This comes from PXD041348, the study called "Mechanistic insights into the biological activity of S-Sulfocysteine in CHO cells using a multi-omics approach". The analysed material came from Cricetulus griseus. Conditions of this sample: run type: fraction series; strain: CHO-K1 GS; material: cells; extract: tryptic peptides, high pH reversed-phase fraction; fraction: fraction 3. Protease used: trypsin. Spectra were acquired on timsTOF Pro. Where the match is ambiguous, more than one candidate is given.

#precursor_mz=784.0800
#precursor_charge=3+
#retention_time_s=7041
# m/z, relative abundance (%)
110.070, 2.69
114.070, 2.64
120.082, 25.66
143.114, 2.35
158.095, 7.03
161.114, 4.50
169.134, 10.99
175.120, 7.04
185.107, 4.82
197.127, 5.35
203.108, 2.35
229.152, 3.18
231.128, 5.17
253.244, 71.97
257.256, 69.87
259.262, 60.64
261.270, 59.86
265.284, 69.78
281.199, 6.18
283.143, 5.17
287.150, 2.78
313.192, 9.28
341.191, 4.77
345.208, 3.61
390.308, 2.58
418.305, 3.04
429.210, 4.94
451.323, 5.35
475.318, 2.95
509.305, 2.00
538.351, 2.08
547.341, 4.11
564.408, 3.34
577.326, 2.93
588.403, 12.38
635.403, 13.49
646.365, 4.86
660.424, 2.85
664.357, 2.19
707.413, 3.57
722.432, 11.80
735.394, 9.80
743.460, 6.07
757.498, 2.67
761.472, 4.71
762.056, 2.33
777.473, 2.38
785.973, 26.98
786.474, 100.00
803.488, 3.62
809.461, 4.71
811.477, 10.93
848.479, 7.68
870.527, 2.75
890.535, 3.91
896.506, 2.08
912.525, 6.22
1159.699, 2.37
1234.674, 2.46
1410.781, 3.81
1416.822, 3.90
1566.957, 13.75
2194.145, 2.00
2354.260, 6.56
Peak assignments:
ion	m/z
immonium F	120.082
y3^2	313.192
y1	451.323
y2	538.351
b3	577.326
b4	664.357
y4	722.432
b5	735.394
y5	809.461
b6	848.479
y6	896.506
Hits:
1. (tmtpro)-SGQSALC(cam)DALFSSPSSK(tmtpro) | 0.90
Modifications: a TMTpro tag on the N-terminus, carbamidomethylation on C7 and a TMTpro tag on K17
Molecular formula: C88[13C]14H166N22[15N]4O34S
Monoisotopic mass: 2349.2132 Da
Precursor error: +2.1 ppm
Share of listed intensity explained: 11%
Bond coverage: 10 of 16
Observed mass: 2349.218 Da